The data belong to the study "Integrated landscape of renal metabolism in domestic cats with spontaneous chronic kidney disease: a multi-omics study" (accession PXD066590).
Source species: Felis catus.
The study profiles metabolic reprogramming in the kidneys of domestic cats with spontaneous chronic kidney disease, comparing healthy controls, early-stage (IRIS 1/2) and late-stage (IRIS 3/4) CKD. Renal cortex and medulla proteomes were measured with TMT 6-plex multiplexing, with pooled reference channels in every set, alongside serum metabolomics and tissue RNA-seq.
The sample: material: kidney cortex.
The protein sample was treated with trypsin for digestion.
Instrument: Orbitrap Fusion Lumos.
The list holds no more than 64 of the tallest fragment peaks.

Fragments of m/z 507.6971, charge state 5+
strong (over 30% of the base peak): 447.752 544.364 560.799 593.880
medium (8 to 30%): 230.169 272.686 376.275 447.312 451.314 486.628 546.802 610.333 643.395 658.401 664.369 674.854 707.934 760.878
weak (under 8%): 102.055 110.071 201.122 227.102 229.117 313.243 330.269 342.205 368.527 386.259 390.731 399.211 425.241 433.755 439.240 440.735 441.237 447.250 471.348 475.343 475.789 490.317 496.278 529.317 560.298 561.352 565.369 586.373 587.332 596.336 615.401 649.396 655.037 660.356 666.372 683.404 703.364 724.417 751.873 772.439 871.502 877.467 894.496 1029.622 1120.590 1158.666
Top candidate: [TMT6plex]-ARPEPNPEVEGDLK[TMT6plex]PAK[TMT6plex]
Confidence: very high
Other possibilities: nothing close
PTMs: a TMT 6/10/11-plex tag on the N-terminus, a TMT 6/10/11-plex tag on K14 and a TMT 6/10/11-plex tag on K17
Elemental formula: C104[13C]12H191N26[15N]3O33
Theoretical neutral mass: 2533.4473 Da
Share of listed intensity explained: 82%
Cleavages seen: 13 of 16
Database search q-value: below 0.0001
Source protein: NADH dehydrogenase [ubiquinone] 1 alpha subcomplex subunit 8 (NDUFA8, A0ABI7XNX2)
Position in protein: 243-259
Measured neutral mass: 2533.449 Da
Interpreted peaks: 102.055 immonium E; 201.122 int. EV-CO; 227.102 int. PE; 229.117 int. EV; 230.169 cleaved tag; 272.686 y3^2+; 342.205 b4^2+; 376.275 y1; 390.731 b5^2+; 439.240 b6-NH3^2+; 447.312 y2; 447.752 b6^2+; 451.314 y4^2+; 471.348 int. LK[TMT6plex]; 496.278 b7^2+; 544.364 y3; 560.799 b8^2+; 565.369 y6^2+; 586.373 int. DLK[TMT6plex]; 593.880 y7^2+; 610.333 b9^2+; 643.395 int. GDLK[TMT6plex]; 649.396 y8-H2O^2+; 658.401 y8^2+; 664.369 b14^3+; 666.372 b4-NH3; 674.854 b10^2+; 683.404 b4; 703.364 b11^2+; 707.934 y9^2+; 751.873 b12-H2O^2+; 760.878 b12^2+; 877.467 b6-NH3; 894.496 b6; 1120.590 b8